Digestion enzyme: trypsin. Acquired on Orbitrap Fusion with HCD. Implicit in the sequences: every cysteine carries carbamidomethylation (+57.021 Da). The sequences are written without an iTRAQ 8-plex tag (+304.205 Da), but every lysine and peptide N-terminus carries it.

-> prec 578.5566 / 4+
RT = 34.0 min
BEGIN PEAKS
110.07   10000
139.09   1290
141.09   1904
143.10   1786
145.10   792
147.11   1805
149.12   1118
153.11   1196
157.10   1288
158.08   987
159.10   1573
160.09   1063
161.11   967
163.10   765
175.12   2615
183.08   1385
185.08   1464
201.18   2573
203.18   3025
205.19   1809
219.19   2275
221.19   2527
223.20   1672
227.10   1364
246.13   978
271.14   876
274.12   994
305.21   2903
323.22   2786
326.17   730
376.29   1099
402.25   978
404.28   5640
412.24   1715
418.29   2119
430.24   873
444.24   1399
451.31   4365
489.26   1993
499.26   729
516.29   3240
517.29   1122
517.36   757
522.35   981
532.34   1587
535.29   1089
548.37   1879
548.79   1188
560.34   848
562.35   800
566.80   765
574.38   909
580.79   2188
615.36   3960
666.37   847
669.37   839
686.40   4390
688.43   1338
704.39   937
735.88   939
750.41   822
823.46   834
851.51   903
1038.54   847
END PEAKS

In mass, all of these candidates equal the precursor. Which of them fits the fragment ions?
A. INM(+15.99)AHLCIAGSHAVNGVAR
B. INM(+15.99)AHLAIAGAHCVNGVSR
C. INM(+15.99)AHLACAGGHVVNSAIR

It's A: INM(+15.99)AHLCIAGSHAVNGVAR.

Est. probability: 99%
Matched peaks:
ion	m/z
imm. H	110.07
y1+	175.12
int(VNG)	271.14
y4+	402.25
y8++	412.24
b1+	418.29
b5++	444.24
y5-NH3+	499.26
y5+	516.29
b2+	532.34
b7++	580.79
y6+	615.36
y7-NH3+	669.37
y7+	686.40
b11-H2O++	735.88
b4+	750.41
y8+	823.46
y11+	1038.54